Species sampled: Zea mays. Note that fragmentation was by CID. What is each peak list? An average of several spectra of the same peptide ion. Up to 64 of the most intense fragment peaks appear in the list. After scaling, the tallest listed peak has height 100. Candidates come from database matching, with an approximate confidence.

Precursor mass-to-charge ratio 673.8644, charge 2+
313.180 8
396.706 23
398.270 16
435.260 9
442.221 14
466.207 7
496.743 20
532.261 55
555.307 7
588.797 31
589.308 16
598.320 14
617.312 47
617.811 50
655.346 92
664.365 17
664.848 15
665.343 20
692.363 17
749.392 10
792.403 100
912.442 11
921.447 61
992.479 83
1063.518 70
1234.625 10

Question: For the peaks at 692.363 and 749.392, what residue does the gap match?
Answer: The match is glycine (G): gap 57.029, residue mass 57.021.

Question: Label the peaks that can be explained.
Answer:
  435.260 y3+
  598.320 y4+
  655.346 y5+
  792.403 y6+
  396.706 y6++
  921.447 y7+
  992.479 y8+
  496.743 y8++
  1063.518 y9+
  532.261 y9++
  588.797 y10++
  617.312 y11++
  555.307 b6+
  692.363 b7+
  749.392 b8+
  912.442 b9+
  664.365 a7+
  664.848 parent-H2O++
  665.343 parent-NH3++
  313.180 int(GIAA)
  589.308 y10++ iso1
  617.811 y11++ iso1

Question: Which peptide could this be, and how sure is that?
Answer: LGIAAEHGYFLR 0.99

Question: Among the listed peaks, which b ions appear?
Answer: b6, b7, b8 and b9.

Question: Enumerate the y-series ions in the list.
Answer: y3, y4, y5, y6, y7, y8, y9, y10 and y11.